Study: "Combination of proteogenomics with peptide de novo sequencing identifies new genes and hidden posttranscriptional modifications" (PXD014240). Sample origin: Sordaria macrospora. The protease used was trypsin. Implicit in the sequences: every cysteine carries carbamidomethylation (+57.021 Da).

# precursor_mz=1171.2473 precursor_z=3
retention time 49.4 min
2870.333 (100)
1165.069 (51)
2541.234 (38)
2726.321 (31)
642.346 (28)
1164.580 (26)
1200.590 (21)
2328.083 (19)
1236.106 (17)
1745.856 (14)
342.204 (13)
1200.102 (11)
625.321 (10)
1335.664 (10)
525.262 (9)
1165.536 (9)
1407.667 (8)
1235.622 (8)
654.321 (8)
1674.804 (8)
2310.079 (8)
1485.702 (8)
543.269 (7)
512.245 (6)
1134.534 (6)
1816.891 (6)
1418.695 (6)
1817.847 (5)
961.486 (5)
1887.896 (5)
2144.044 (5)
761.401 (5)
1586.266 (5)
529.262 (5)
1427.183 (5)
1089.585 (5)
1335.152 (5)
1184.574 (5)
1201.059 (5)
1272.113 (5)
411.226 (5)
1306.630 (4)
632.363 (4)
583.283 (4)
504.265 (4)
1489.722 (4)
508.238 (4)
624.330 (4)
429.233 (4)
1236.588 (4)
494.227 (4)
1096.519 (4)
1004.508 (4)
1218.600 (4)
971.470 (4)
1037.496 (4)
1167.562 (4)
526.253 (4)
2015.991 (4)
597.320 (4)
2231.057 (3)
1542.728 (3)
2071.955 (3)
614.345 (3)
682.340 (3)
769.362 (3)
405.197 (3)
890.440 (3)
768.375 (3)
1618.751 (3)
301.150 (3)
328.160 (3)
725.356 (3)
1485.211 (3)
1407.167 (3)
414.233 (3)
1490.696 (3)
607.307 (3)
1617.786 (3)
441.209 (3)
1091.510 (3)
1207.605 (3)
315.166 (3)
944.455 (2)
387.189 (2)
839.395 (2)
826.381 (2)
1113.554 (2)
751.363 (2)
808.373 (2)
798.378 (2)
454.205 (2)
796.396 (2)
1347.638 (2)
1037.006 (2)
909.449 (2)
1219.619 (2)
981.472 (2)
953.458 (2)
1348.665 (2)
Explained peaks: 405.20 -> y3, 504.27 -> y4, 632.36 -> y5, 761.40 -> y6, 890.44 -> y7, 961.49 -> y8, 1089.59 -> y9, 1218.60 -> y10, 1347.64 -> y11, 1418.70 -> y12, 1489.72 -> y13, 1617.79 -> y15, 1674.80 -> y16, 1745.86 -> y17, 1816.89 -> y18, 1887.90 -> y19, 944.46 -> y19 2+, 2015.99 -> y21, 1037.01 -> y22 2+, 2144.04 -> y23, 2231.06 -> y24, 1164.58 -> y25 2+, 1200.10 -> y26 2+, 1235.62 -> y27 2+, 2541.23 -> y28, 1306.63 -> y29 2+, 1335.15 -> y30 2+, 2726.32 -> y31, 1407.17 -> y32 2+, 2870.33 -> y33, 1485.21 -> y34 2+, 342.20 -> b3, 429.23 -> b4, 543.27 -> b5, 642.35 -> b6, 971.47 -> b11, 1113.55 -> b13, 1184.57 -> b14, 387.19 -> y3-H2O, 614.35 -> y5-H2O, 1200.59 -> y10-H2O, 2310.08 -> y25-H2O, 1427.18 -> y33-NH3 2+, 411.23 -> b4-H2O, 525.26 -> b5-H2O, 526.25 -> b5-NH3, 624.33 -> b6-H2O, 625.32 -> b6-NH3, 682.34 -> b7-NH3, 768.38 -> b8-H2O, 769.36 -> b8-NH3, 826.38 -> b9-NH3, 953.46 -> b11-H2O, 1096.52 -> b13-NH3, 1167.56 -> b14-NH3, 301.15 -> internal SNV, 315.17 -> internal LSN, 414.23 -> internal LSNV, 441.21 -> internal PSAGGA, 1335.66 -> y30 2+ 13C, 1407.67 -> y32 2+ 13C, 1485.70 -> y34 2+ 13C
Candidates:
1. DLLSNVGSGGAAAAPSAGGAAAAGGAAAEEKAEEKVEEK, confident
Chemical formula: C145H239N43O58
Precursor error: +3.6 ppm
Cleavages seen: 32 of 38
Neutral mass: 3510.720 Da
Order taken from the database: D1-L3, G19-A20, G25-A26, E37-K39